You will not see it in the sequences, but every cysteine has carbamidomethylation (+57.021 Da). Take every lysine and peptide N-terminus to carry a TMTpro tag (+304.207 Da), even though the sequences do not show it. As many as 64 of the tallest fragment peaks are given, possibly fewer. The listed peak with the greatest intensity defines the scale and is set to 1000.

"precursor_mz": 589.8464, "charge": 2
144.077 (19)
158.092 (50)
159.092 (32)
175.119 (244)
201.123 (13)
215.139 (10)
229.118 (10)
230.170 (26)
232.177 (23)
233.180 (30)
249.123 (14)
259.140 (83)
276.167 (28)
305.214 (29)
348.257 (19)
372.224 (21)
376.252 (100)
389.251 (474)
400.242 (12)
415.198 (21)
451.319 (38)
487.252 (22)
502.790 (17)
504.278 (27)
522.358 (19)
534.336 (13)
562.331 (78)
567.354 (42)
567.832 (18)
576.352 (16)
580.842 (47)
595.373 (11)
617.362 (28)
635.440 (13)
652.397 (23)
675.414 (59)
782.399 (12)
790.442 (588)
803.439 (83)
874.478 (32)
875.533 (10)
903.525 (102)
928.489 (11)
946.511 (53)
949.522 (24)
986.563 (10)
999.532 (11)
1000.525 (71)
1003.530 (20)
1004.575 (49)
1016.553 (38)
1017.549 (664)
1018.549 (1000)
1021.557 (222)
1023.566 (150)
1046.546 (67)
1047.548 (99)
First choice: AWLDITR [secure, 99%]
Mods: only the fixed ones
Molecular formula: C48[13C]7H88N12[15N]2O14
Precursor error: +0.2 ppm
Share of listed intensity explained: 45%
Backbone bonds with an ion: 6 of 6
Protein: Tetratricopeptide repeat protein 21B (Ttc21b, Q0HA38)
Position in protein: 149-155
Species: Mus musculus
Observed mass: 1177.678 Da
Residues whose order the peaks leave open: none
Peak assignments:
144.077 (19) none
158.092 (50) y1-NH3
159.092 (32) immonium W
175.119 (244) y1
201.123 (13) int(LD-CO)
215.139 (10) int(IT)
229.118 (10) int(LD)
230.170 (26) none
232.177 (23) none
233.180 (30) none
249.123 (14) none
259.140 (83) y2-NH3
276.167 (28) y2
305.214 (29) tag ion
348.257 (19) a1
372.224 (21) y3-NH3
376.252 (100) b1
389.251 (474) y3
400.242 (12) none
415.198 (21) int(WLD)
451.319 (38) none
487.252 (22) y4-NH3
502.790 (17) none
504.278 (27) y4
522.358 (19) none
534.336 (13) a2
562.331 (78) b2
567.354 (42) none
567.832 (18) none
576.352 (16) none
580.842 (47) p-H2O²⁺
595.373 (11) none
617.362 (28) y5
635.440 (13) none
652.397 (23) none
675.414 (59) b3
782.399 (12) none
790.442 (588) b4
803.439 (83) y6
874.478 (32) none
875.533 (10) a5
903.525 (102) b5
928.489 (11) none
946.511 (53) none
949.522 (24) none
986.563 (10) b6-H2O
999.532 (11) none
1000.525 (71) none
1003.530 (20) none
1004.575 (49) b6
1016.553 (38) none
1017.549 (664) none
1018.549 (1000) none
1021.557 (222) none
1023.566 (150) none
1046.546 (67) none
1047.548 (99) none

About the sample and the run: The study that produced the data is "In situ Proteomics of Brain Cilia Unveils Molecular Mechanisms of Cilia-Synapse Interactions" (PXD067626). The sample under study is from Mus musculus. Streptavidin bead enrichment of biotinylated proteins, on-bead trypsin digestion, TMTpro labelling, pooling, high-pH reversed-phase fractionation (6 or 12 fractions); nanoLC on Accucore C18 with FAIMS on Orbitrap Exploris 480 or Ascend, HCD MS2. The sample: extract: streptavidin-enriched biotinylated proteins; fraction: fraction 9. Digestion of the proteins employed trypsin. MS2 fragmentation method: HCD.